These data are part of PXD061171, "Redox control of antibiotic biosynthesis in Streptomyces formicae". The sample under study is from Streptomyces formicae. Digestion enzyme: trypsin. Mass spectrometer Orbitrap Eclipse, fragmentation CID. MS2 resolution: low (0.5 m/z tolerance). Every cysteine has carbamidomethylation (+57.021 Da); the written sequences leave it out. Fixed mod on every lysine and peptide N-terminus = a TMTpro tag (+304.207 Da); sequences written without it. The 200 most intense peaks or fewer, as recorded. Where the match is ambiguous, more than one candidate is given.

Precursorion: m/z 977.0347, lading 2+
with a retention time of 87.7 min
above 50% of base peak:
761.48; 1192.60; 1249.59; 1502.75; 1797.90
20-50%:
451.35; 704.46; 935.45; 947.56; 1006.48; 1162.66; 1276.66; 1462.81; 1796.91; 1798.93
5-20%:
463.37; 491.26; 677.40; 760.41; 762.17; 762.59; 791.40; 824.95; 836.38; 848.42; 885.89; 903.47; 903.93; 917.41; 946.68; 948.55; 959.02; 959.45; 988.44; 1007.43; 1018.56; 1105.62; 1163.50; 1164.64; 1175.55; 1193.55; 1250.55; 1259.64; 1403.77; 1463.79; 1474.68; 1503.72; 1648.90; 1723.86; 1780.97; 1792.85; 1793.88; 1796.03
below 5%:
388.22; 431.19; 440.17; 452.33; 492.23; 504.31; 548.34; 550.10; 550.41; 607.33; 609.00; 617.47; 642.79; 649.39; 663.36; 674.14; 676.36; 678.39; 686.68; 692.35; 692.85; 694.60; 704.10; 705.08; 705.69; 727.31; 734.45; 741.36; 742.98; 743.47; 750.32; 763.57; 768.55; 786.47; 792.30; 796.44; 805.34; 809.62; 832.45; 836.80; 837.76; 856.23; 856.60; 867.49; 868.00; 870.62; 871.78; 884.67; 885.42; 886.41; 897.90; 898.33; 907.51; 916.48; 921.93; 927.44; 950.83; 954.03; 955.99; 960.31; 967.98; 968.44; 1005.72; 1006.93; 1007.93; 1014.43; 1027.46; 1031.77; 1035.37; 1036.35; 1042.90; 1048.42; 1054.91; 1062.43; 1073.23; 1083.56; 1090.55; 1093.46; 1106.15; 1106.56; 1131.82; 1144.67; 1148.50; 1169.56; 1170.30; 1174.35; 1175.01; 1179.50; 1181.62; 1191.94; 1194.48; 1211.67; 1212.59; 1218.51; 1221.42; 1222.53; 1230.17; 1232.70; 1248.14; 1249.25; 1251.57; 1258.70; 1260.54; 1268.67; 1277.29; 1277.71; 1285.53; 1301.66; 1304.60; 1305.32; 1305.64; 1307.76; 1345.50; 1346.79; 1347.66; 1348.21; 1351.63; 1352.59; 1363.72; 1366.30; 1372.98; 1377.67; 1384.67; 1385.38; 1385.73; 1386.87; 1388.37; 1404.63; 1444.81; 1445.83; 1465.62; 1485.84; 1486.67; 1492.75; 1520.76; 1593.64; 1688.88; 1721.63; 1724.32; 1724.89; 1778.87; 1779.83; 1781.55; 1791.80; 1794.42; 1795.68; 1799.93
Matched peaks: y1 = 451.35, y1 M+1 = 452.33, a1 = 463.37, b1 = 491.26, b1 M+1 = 492.23, y2 = 550.41, y3 = 607.33, a2 = 649.39, b2 = 677.40, b2 M+1 = 678.39, y4 = 704.46, y5-H2O = 743.47, y5 = 761.48, b3 = 791.40, b3 M+1 = 792.30, b4 = 848.42, a5 = 907.51, b5-H2O = 917.41, b5 = 935.45, y6 = 947.56, y6 M+1 = 948.55, b6-H2O = 988.44, b6 = 1006.48, y7 = 1018.56, y8 = 1105.62, y9-H2O = 1144.67, y9 = 1162.66, y9 M+1 = 1163.50, a7 = 1164.64, b7-NH3 = 1175.55, b7 = 1192.60, b7 M+1 = 1193.55, b8 = 1249.59, b8 M+1 = 1250.55, y10-H2O = 1258.70, y10-NH3 = 1259.64, y10-NH3 M+1 = 1260.54, y10 = 1276.66, b9 = 1346.79, b10-H2O = 1385.73, b10-H2O M+1 = 1386.87, b10 = 1403.77, b10 M+1 = 1404.63, y11-H2O = 1444.81, y11 = 1462.81, y11 M+1 = 1463.79, b11 = 1502.75, b11 M+1 = 1503.72
Best match: WWNGSAWGPGVK - 0.99
Formula: C81[13C]14H135N19[15N]4O21
Calculated monoisotopic mass: 1952.0554 Da
Precursor error: -0.3 ppm
Bond coverage: 11 of 11
Organism: Streptomyces formicae
Residues the ladder does not order: none